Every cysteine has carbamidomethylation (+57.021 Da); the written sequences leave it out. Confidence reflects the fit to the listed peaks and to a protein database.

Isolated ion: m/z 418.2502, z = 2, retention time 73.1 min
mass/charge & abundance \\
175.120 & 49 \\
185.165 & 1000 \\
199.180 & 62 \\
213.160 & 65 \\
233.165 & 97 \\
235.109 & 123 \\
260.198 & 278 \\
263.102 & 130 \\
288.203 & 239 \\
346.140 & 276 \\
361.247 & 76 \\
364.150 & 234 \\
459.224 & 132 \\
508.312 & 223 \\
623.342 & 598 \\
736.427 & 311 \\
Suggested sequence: VIDFTIK [firm, 99%]
PTMs: none
Elemental formula: C40H66N8O11
Mass error: +0.9 ppm
Residues the ladder does not order: I6-K7
Labelled peaks: a2 (185.165); b2 (213.160); int(DF-28) (235.109); y2 (260.198); int(DF) (263.102); int(DFT-18) (346.140); y3 (361.247); int(DFT) (364.150); y4 (508.312); y5 (623.342); y6 (736.427)

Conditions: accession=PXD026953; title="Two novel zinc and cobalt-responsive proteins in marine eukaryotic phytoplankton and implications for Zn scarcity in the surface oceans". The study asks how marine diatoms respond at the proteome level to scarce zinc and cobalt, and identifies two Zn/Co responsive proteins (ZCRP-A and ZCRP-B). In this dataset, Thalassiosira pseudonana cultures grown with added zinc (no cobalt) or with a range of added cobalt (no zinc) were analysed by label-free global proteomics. The sample: organism: Thalassiosira pseudonana; strain: CCMP1335; material: whole cells; treatment: cobalt added (no zinc); time: log phase; medium: EDTA-buffered trace metal seawater medium. Proteins were subjected to digestion with trypsin. MS instrument: Q Exactive.